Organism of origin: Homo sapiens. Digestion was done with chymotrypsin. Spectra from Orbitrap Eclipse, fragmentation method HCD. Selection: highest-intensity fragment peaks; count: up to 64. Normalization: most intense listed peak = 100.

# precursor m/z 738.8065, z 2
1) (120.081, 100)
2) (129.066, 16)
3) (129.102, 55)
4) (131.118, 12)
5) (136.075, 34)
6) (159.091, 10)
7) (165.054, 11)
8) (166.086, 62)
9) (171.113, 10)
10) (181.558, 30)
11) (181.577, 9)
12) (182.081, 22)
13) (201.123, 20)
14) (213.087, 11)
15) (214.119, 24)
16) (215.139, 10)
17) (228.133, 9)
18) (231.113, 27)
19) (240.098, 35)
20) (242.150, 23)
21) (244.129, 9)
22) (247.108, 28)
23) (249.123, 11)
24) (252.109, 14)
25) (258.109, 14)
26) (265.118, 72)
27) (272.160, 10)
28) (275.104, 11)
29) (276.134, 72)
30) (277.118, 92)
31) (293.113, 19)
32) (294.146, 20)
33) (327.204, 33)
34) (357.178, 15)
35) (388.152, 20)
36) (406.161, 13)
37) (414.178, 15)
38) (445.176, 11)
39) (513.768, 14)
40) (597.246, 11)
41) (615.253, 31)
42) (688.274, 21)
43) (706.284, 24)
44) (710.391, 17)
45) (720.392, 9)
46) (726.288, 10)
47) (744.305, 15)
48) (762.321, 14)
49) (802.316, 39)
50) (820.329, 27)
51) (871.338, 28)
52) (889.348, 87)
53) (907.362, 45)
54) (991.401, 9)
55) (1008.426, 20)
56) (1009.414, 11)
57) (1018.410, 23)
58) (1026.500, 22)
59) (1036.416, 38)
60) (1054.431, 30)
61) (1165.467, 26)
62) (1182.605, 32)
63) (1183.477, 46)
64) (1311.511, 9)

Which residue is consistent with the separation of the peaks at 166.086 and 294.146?
For a gap of 128.060, the match is glutamine (Q), with residue mass 128.059.

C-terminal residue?
It is phenylalanine (F).

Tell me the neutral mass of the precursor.
The calculation (m/z − 1.00728) × 2 returns 1475.598 Da.

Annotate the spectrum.
120.081 (Imm-F), 136.075 (Imm-Y), 166.086 (y1), 240.098 (internal-EQ-H2O), 252.109 (internal-HN), 258.109 (internal-EQ), 265.118 (a2), 275.104 (b2-H2O), 276.134 (y2-H2O), 277.118 (y2-NH3), 293.113 (b2), 294.146 (y2), 406.161 (y3-NH3), 414.178 (internal-FEH), 445.176 (b7-H2O^2), 688.274 (b5-H2O), 706.284 (b5), 802.316 (b6-H2O), 820.329 (b6), 889.348 (b7-H2O), 907.362 (b7), 1036.416 (b8-H2O), 1054.431 (b8), 1165.467 (b9-H2O), 1183.477 (b9)

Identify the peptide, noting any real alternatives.
EYFEHNSFEQF
Posterior probability: 0.99

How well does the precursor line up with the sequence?
The theoretical value, m/z 738.8070, yields a relative error of -0.6 ppm.

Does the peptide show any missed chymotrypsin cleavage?
missed=3; after Y2, F3 and F8.